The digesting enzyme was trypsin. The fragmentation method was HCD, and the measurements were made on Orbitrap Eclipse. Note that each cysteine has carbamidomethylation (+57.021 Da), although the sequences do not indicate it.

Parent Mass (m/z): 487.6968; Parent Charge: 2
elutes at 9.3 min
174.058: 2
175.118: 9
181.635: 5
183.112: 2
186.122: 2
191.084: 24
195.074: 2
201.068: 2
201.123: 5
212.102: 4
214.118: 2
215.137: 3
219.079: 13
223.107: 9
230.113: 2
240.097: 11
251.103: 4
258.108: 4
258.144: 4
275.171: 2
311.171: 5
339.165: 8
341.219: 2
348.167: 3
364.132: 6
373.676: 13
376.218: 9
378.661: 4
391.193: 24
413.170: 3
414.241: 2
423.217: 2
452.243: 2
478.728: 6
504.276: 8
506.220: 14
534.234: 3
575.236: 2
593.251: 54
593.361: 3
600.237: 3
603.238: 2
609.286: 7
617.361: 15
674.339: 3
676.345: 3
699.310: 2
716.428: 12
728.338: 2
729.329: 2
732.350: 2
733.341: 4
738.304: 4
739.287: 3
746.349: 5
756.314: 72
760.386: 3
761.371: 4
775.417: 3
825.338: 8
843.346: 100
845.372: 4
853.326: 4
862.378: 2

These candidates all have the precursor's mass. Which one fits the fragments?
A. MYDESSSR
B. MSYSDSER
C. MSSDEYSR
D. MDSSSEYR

Option B. Ion matches (b and y): 2 for A, 8 for B, 5 for C and 2 for D.

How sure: 0.99
Annotation: y7 (843.346); y6 (756.314); y5 (593.251); y3 (391.193); a2 (191.084); y4 (506.220); b2 (219.079); int. SY-CO (223.107); y1 (175.118); y7-H2O (825.338); b3-H2O (364.132); y6^2+ (378.661); int. SY (251.103); y6-H2O (738.304); y7-H2O^2+ (413.170); y6-NH3 (739.287); y5-H2O (575.236); b2-H2O (201.068)
Likely co-fragmented peptide: EQVLQTQK [z=2] - b2 (258.108); y2 (275.171); y3 (376.218); y4 (504.276); y5 (617.361); y6 (716.428)